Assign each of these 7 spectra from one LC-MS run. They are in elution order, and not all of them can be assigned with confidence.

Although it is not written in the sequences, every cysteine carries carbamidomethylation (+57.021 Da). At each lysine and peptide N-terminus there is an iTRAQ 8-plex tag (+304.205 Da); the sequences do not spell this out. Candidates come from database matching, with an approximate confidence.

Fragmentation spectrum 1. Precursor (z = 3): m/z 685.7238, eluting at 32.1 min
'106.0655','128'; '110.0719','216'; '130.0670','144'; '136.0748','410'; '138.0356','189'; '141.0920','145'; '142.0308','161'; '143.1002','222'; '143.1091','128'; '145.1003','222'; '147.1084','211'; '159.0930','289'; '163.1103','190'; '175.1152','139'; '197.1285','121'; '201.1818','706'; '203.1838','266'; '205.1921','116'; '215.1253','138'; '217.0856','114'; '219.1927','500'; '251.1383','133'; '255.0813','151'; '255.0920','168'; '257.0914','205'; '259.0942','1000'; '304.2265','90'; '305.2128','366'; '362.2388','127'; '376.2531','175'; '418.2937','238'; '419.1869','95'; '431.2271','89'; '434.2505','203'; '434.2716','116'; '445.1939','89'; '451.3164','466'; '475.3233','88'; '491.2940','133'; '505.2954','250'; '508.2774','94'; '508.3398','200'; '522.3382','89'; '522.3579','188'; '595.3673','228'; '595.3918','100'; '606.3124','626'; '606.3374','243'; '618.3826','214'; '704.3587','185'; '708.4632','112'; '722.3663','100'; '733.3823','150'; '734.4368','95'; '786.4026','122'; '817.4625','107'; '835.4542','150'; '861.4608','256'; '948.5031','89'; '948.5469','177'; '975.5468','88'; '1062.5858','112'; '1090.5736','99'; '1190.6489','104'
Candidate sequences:
#1 EALDQLSEVGWAK via the M+1 peak, fairly high, 90%
Monoisotopic mass: 2053.1305 Da
Peak assignments:
'106.0655','128' <none>; '110.0719','216' <none>; '130.0670','144' <none>; '136.0748','410' <none>; '138.0356','189' <none>; '141.0920','145' <none>; '142.0308','161' <none>; '143.1002','222' <none>; '143.1091','128' <none>; '145.1003','222' <none>; '147.1084','211' <none>; '159.0930','289' <Imm-W>; '163.1103','190' <none>; '175.1152','139' <none>; '197.1285','121' <none>; '201.1818','706' <none>; '203.1838','266' <none>; '205.1921','116' <none>; '215.1253','138' <none>; '217.0856','114' <none>; '219.1927','500' <none>; '251.1383','133' <none>; '255.0813','151' <none>; '255.0920','168' <none>; '257.0914','205' <none>; '259.0942','1000' <none>; '304.2265','90' <none>; '305.2128','366' <cleaved tag>; '362.2388','127' <none>; '376.2531','175' <none>; '418.2937','238' <none>; '419.1869','95' <none>; '431.2271','89' <none>; '434.2505','203' <b(1)>; '434.2716','116' <none>; '445.1939','89' <none>; '451.3164','466' <y(1)>; '475.3233','88' <none>; '491.2940','133' <none>; '505.2954','250' <b(2)>; '508.2774','94' <none>; '508.3398','200' <none>; '522.3382','89' <none>; '522.3579','188' <y(2)>; '595.3673','228' <none>; '595.3918','100' <none>; '606.3124','626' <none>; '606.3374','243' <none>; '618.3826','214' <b(3)>; '704.3587','185' <none>; '708.4632','112' <none>; '722.3663','100' <none>; '733.3823','150' <none>; '734.4368','95' <none>; '786.4026','122' <none>; '817.4625','107' <none>; '835.4542','150' <none>; '861.4608','256' <b(5)>; '948.5031','89' <none>; '948.5469','177' <none>; '975.5468','88' <y(6)-H2O>; '1062.5858','112' <y(7)-H2O>; '1090.5736','99' <none>; '1190.6489','104' <none>

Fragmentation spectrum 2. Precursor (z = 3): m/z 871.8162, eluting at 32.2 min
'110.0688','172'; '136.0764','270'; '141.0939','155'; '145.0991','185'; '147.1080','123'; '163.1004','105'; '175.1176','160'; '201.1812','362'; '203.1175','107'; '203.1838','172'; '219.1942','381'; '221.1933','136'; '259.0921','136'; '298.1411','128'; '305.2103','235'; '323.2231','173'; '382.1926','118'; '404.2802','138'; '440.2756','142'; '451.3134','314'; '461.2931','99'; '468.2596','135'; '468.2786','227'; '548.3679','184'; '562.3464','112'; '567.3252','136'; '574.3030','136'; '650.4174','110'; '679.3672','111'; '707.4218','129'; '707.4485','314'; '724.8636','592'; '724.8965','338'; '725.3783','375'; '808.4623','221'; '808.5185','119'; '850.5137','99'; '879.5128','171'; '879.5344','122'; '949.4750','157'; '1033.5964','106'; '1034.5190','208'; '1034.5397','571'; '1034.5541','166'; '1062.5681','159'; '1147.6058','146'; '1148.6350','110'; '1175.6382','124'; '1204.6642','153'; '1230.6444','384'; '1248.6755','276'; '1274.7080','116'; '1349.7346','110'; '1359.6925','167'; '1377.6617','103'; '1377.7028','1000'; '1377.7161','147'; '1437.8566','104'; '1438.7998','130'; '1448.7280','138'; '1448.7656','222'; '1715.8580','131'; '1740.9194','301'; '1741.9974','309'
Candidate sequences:
#1 VRTEEDLTEAIATATGAQK via the M+1 peak, high, 99%
Monoisotopic mass: 2611.4278 Da
Peak assignments:
'110.0688','172' <none>; '136.0764','270' <none>; '141.0939','155' <none>; '145.0991','185' <none>; '147.1080','123' <none>; '163.1004','105' <none>; '175.1176','160' <none>; '201.1812','362' <none>; '203.1175','107' <none>; '203.1838','172' <none>; '219.1942','381' <none>; '221.1933','136' <none>; '259.0921','136' <none>; '298.1411','128' <none>; '305.2103','235' <cleaved tag>; '323.2231','173' <none>; '382.1926','118' <none>; '404.2802','138' <b(1)>; '440.2756','142' <none>; '451.3134','314' <y(1)>; '461.2931','99' <none>; '468.2596','135' <none>; '468.2786','227' <none>; '548.3679','184' <none>; '562.3464','112' <y(2)-NH3>; '567.3252','136' <none>; '574.3030','136' <none>; '650.4174','110' <y(3)>; '679.3672','111' <none>; '707.4218','129' <none>; '707.4485','314' <y(4)>; '724.8636','592' <none>; '724.8965','338' <y(12)-NH3²⁺>; '725.3783','375' <none>; '808.4623','221' <none>; '808.5185','119' <none>; '850.5137','99' <none>; '879.5128','171' <y(6)>; '879.5344','122' <none>; '949.4750','157' <none>; '1033.5964','106' <y(8)-H2O>; '1034.5190','208' <none>; '1034.5397','571' <b(6)>; '1034.5541','166' <none>; '1062.5681','159' <none>; '1147.6058','146' <b(7)>; '1148.6350','110' <none>; '1175.6382','124' <none>; '1204.6642','153' <none>; '1230.6444','384' <b(8)-H2O>; '1248.6755','276' <b(8)>; '1274.7080','116' <none>; '1349.7346','110' <none>; '1359.6925','167' <b(9)-H2O>; '1377.6617','103' <none>; '1377.7028','1000' <none>; '1377.7161','147' <b(9)>; '1437.8566','104' <none>; '1438.7998','130' <none>; '1448.7280','138' <none>; '1448.7656','222' <b(10)>; '1715.8580','131' <none>; '1740.9194','301' <none>; '1741.9974','309' <none>

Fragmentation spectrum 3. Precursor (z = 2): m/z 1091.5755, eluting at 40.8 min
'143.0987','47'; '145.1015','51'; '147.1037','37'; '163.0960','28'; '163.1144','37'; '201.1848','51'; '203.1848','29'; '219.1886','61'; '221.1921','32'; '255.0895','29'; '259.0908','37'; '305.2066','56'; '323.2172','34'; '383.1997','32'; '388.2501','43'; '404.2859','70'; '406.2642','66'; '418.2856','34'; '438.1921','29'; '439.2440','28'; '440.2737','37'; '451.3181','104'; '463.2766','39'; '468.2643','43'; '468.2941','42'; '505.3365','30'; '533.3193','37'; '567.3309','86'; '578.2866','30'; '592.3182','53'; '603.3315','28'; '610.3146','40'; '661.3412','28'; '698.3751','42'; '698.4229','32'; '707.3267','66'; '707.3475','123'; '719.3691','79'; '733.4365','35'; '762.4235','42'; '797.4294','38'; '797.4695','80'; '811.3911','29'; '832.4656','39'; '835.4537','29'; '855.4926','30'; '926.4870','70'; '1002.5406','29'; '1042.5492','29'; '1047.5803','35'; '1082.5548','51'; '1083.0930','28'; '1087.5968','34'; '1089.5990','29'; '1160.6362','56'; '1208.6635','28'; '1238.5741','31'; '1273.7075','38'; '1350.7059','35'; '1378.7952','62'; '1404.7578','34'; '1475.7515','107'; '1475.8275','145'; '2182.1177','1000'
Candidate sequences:
#1 TGEN(+0.98)AMINTLIGESSAIR, fairly high, 85%
#2 other, very low, 15%
Monoisotopic mass: 2181.1254 Da
Peak assignments:
'143.0987','47' <none>; '145.1015','51' <none>; '147.1037','37' <none>; '163.0960','28' <none>; '163.1144','37' <none>; '201.1848','51' <none>; '203.1848','29' <none>; '219.1886','61' <none>; '221.1921','32' <none>; '255.0895','29' <none>; '259.0908','37' <none>; '305.2066','56' <none>; '323.2172','34' <none>; '383.1997','32' <none>; '388.2501','43' <none>; '404.2859','70' <none>; '406.2642','66' <b(1)>; '418.2856','34' <none>; '438.1921','29' <none>; '439.2440','28' <none>; '440.2737','37' <none>; '451.3181','104' <none>; '463.2766','39' <b(2)>; '468.2643','43' <none>; '468.2941','42' <none>; '505.3365','30' <none>; '533.3193','37' <none>; '567.3309','86' <none>; '578.2866','30' <none>; '592.3182','53' <b(3)>; '603.3315','28' <none>; '610.3146','40' <none>; '661.3412','28' <none>; '698.3751','42' <none>; '698.4229','32' <none>; '707.3267','66' <none>; '707.3475','123' <b(4)>; '719.3691','79' <y(7)>; '733.4365','35' <none>; '762.4235','42' <none>; '797.4294','38' <none>; '797.4695','80' <none>; '811.3911','29' <none>; '832.4656','39' <y(8)>; '835.4537','29' <none>; '855.4926','30' <none>; '926.4870','70' <none>; '1002.5406','29' <none>; '1042.5492','29' <none>; '1047.5803','35' <none>; '1082.5548','51' <parent-H2O²⁺>; '1083.0930','28' <none>; '1087.5968','34' <none>; '1089.5990','29' <none>; '1160.6362','56' <y(11)>; '1208.6635','28' <none>; '1238.5741','31' <none>; '1273.7075','38' <y(12)>; '1350.7059','35' <b(10)>; '1378.7952','62' <none>; '1404.7578','34' <y(13)>; '1475.7515','107' <none>; '1475.8275','145' <none>; '2182.1177','1000' <none>

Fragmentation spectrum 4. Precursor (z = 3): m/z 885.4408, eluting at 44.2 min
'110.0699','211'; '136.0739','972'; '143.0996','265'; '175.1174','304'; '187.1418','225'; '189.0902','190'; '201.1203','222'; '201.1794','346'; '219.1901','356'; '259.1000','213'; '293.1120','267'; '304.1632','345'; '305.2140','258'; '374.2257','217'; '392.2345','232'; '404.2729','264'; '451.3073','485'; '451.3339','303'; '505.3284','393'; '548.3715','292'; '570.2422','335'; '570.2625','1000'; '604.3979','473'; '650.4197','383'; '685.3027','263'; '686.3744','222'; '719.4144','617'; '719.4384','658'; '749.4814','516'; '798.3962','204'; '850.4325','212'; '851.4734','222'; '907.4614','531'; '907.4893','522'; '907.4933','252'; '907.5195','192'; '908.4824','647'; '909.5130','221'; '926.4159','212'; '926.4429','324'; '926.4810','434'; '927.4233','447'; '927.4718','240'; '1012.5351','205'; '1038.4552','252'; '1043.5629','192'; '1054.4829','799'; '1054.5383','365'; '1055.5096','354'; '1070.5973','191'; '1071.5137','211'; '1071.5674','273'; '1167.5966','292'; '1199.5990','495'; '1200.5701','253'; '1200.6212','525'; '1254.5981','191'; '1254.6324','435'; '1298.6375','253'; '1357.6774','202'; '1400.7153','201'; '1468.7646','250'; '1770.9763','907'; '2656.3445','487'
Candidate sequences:
#1 SLVDMGYEVTSIQGALDHEER via the M+1 peak, high, 99%
Monoisotopic mass: 2652.3008 Da | From protein: RNA helicase (Ahy_A02g005555, A0A445E6Z9) | Organism: Arachis hypogaea
Peak assignments:
'110.0699','211' <Imm-H>; '136.0739','972' <Imm-Y>; '143.0996','265' <none>; '175.1174','304' <y(1)>; '187.1418','225' <none>; '189.0902','190' <none>; '201.1203','222' <none>; '201.1794','346' <none>; '219.1901','356' <none>; '259.1000','213' <none>; '293.1120','267' <none>; '304.1632','345' <y(2)>; '305.2140','258' <cleaved tag>; '374.2257','217' <none>; '392.2345','232' <none>; '404.2729','264' <none>; '451.3073','485' <none>; '451.3339','303' <none>; '505.3284','393' <b(2)>; '548.3715','292' <none>; '570.2422','335' <none>; '570.2625','1000' <y(4)>; '604.3979','473' <b(3)>; '650.4197','383' <none>; '685.3027','263' <y(5)>; '686.3744','222' <none>; '719.4144','617' <b(4)>; '719.4384','658' <none>; '749.4814','516' <none>; '798.3962','204' <none>; '850.4325','212' <none>; '851.4734','222' <none>; '907.4614','531' <none>; '907.4893','522' <b(6)>; '907.4933','252' <none>; '907.5195','192' <none>; '908.4824','647' <none>; '909.5130','221' <none>; '926.4159','212' <none>; '926.4429','324' <y(8)>; '926.4810','434' <none>; '927.4233','447' <none>; '927.4718','240' <none>; '1012.5351','205' <none>; '1038.4552','252' <none>; '1043.5629','192' <none>; '1054.4829','799' <y(9)>; '1054.5383','365' <none>; '1055.5096','354' <none>; '1070.5973','191' <none>; '1071.5137','211' <none>; '1071.5674','273' <none>; '1167.5966','292' <y(10)>; '1199.5990','495' <b(8)>; '1200.5701','253' <none>; '1200.6212','525' <none>; '1254.5981','191' <y(11)>; '1254.6324','435' <none>; '1298.6375','253' <b(9)>; '1357.6774','202' <none>; '1400.7153','201' <none>; '1468.7646','250' <none>; '1770.9763','907' <none>; '2656.3445','487' <none>

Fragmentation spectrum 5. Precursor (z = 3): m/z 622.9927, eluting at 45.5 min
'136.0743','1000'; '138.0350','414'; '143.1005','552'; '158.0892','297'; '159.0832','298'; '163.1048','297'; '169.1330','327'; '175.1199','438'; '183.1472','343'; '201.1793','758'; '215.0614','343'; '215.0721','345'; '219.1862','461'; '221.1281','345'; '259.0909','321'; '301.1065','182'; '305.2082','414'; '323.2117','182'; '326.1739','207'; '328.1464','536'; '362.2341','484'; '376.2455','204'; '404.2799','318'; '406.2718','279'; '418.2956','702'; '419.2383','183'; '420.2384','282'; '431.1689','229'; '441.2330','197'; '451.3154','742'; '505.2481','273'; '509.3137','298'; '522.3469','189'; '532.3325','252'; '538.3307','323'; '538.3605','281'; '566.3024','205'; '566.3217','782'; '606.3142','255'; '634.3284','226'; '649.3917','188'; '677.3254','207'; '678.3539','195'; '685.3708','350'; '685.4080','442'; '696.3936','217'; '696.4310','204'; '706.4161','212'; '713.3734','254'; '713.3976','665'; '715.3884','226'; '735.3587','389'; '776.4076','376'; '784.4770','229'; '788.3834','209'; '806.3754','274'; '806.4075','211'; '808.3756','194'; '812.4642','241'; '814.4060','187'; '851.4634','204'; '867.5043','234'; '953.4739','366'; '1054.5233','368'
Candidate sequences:
#1 GFGFVTFATEQAMR via the M+1 peak, high, 99%
Monoisotopic mass: 1864.9449 Da
Peak assignments:
'136.0743','1000' <none>; '138.0350','414' <none>; '143.1005','552' <none>; '158.0892','297' <none>; '159.0832','298' <none>; '163.1048','297' <none>; '169.1330','327' <none>; '175.1199','438' <y(1)>; '183.1472','343' <none>; '201.1793','758' <none>; '215.0614','343' <none>; '215.0721','345' <none>; '219.1862','461' <none>; '221.1281','345' <none>; '259.0909','321' <none>; '301.1065','182' <none>; '305.2082','414' <none>; '323.2117','182' <none>; '326.1739','207' <none>; '328.1464','536' <none>; '362.2341','484' <b(1)>; '376.2455','204' <none>; '404.2799','318' <none>; '406.2718','279' <none>; '418.2956','702' <none>; '419.2383','183' <none>; '420.2384','282' <none>; '431.1689','229' <none>; '441.2330','197' <none>; '451.3154','742' <none>; '505.2481','273' <y(4)>; '509.3137','298' <none>; '522.3469','189' <none>; '532.3325','252' <none>; '538.3307','323' <a(3)>; '538.3605','281' <none>; '566.3024','205' <none>; '566.3217','782' <b(3)>; '606.3142','255' <none>; '634.3284','226' <none>; '649.3917','188' <none>; '677.3254','207' <none>; '678.3539','195' <none>; '685.3708','350' <none>; '685.4080','442' <none>; '696.3936','217' <none>; '696.4310','204' <none>; '706.4161','212' <none>; '713.3734','254' <none>; '713.3976','665' <b(4)>; '715.3884','226' <none>; '735.3587','389' <y(6)>; '776.4076','376' <none>; '784.4770','229' <none>; '788.3834','209' <y(7)-H2O>; '806.3754','274' <y(7)>; '806.4075','211' <none>; '808.3756','194' <none>; '812.4642','241' <b(5)>; '814.4060','187' <none>; '851.4634','204' <none>; '867.5043','234' <none>; '953.4739','366' <none>; '1054.5233','368' <none>

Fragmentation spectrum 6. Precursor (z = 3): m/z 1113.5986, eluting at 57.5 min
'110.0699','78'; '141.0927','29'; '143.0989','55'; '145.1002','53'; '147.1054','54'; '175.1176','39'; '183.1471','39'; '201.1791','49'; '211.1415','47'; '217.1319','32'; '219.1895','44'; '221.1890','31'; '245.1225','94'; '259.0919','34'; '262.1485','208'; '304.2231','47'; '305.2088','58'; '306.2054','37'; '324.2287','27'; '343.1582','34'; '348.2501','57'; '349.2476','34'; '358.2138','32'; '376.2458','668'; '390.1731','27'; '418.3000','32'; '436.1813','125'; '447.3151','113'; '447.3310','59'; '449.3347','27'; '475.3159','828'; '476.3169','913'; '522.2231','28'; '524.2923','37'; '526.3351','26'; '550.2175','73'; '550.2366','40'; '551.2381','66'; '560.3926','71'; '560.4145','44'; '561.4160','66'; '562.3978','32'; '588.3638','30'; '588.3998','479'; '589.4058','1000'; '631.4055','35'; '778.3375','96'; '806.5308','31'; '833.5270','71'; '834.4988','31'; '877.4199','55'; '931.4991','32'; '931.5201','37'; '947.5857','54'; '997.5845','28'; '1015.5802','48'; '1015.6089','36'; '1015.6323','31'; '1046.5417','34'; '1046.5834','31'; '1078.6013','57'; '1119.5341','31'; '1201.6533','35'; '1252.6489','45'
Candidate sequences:
#1 IAAASPSLPIILMEADTSSSFPSAVTTLSR via the M+1 peak, medium, 70%
#2 other, very low, 30%
Peak assignments:
'110.0699','78' <none>; '141.0927','29' <none>; '143.0989','55' <none>; '145.1002','53' <none>; '147.1054','54' <none>; '175.1176','39' <y(1)>; '183.1471','39' <none>; '201.1791','49' <none>; '211.1415','47' <none>; '217.1319','32' <none>; '219.1895','44' <none>; '221.1890','31' <none>; '245.1225','94' <y(2)-NH3>; '259.0919','34' <none>; '262.1485','208' <y(2)>; '304.2231','47' <none>; '305.2088','58' <none>; '306.2054','37' <none>; '324.2287','27' <none>; '343.1582','34' <none>; '348.2501','57' <none>; '349.2476','34' <none>; '358.2138','32' <y(3)-NH3>; '376.2458','668' <none>; '390.1731','27' <none>; '418.3000','32' <b(1)>; '436.1813','125' <none>; '447.3151','113' <none>; '447.3310','59' <none>; '449.3347','27' <none>; '475.3159','828' <none>; '476.3169','913' <none>; '522.2231','28' <none>; '524.2923','37' <none>; '526.3351','26' <none>; '550.2175','73' <none>; '550.2366','40' <none>; '551.2381','66' <none>; '560.3926','71' <none>; '560.4145','44' <none>; '561.4160','66' <none>; '562.3978','32' <none>; '588.3638','30' <none>; '588.3998','479' <none>; '589.4058','1000' <none>; '631.4055','35' <b(4)>; '778.3375','96' <none>; '806.5308','31' <none>; '833.5270','71' <none>; '834.4988','31' <none>; '877.4199','55' <none>; '931.4991','32' <none>; '931.5201','37' <y(9)>; '947.5857','54' <none>; '997.5845','28' <b(8)-H2O>; '1015.5802','48' <none>; '1015.6089','36' <b(8)>; '1015.6323','31' <none>; '1046.5417','34' <none>; '1046.5834','31' <none>; '1078.6013','57' <y(10)>; '1119.5341','31' <none>; '1201.6533','35' <none>; '1252.6489','45' <y(12)>

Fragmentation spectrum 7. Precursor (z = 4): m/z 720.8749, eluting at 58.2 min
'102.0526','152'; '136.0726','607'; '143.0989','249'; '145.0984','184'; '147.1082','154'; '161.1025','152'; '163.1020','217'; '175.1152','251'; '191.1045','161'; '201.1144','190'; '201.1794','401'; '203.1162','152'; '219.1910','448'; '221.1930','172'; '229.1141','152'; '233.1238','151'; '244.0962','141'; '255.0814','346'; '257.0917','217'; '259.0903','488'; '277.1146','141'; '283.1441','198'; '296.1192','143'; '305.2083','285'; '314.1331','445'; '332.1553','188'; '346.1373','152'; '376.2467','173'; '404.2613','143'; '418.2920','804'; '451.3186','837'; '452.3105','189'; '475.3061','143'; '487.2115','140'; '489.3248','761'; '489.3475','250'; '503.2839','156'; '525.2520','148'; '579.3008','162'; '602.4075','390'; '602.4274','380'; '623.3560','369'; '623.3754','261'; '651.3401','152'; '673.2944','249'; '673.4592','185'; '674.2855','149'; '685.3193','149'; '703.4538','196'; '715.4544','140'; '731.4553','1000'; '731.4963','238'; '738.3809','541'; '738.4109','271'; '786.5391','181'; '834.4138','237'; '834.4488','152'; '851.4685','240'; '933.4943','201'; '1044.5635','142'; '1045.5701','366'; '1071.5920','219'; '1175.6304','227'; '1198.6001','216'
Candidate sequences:
#1 IALEPTDMVEVYFESLDGDK via the M+1 peak, fairly high, 90%
Monoisotopic mass: 2878.4772 Da
Peak assignments:
'102.0526','152' <none>; '136.0726','607' <Imm-Y>; '143.0989','249' <none>; '145.0984','184' <none>; '147.1082','154' <none>; '161.1025','152' <none>; '163.1020','217' <none>; '175.1152','251' <none>; '191.1045','161' <none>; '201.1144','190' <none>; '201.1794','401' <none>; '203.1162','152' <none>; '219.1910','448' <none>; '221.1930','172' <none>; '229.1141','152' <none>; '233.1238','151' <none>; '244.0962','141' <none>; '255.0814','346' <none>; '257.0917','217' <none>; '259.0903','488' <none>; '277.1146','141' <none>; '283.1441','198' <none>; '296.1192','143' <none>; '305.2083','285' <cleaved tag>; '314.1331','445' <internal-PTD>; '332.1553','188' <none>; '346.1373','152' <none>; '376.2467','173' <none>; '404.2613','143' <none>; '418.2920','804' <b(1)>; '451.3186','837' <y(1)>; '452.3105','189' <none>; '475.3061','143' <none>; '487.2115','140' <none>; '489.3248','761' <b(2)>; '489.3475','250' <none>; '503.2839','156' <none>; '525.2520','148' <none>; '579.3008','162' <none>; '602.4075','390' <none>; '602.4274','380' <b(3)>; '623.3560','369' <none>; '623.3754','261' <y(3)>; '651.3401','152' <none>; '673.2944','249' <none>; '673.4592','185' <none>; '674.2855','149' <none>; '685.3193','149' <none>; '703.4538','196' <none>; '715.4544','140' <none>; '731.4553','1000' <b(4)>; '731.4963','238' <none>; '738.3809','541' <y(4)>; '738.4109','271' <none>; '786.5391','181' <none>; '834.4138','237' <none>; '834.4488','152' <y(5)-NH3>; '851.4685','240' <y(5)>; '933.4943','201' <none>; '1044.5635','142' <b(7)>; '1045.5701','366' <b(7)+i>; '1071.5920','219' <none>; '1175.6304','227' <b(8)>; '1198.6001','216' <none>

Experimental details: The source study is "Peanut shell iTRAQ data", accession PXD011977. The material is from Arachis hypogaea. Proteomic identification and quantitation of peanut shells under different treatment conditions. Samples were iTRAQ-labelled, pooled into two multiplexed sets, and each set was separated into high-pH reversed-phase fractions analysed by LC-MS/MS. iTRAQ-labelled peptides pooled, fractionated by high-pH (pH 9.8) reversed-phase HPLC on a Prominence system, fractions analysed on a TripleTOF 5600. The sample: run type: fraction series; material: shell; extract: high-pH reversed-phase peptide fraction; itraq channels: mixed treatment conditions. Cleavage enzyme: trypsin. Instrument for these spectra: TripleTOF 5600.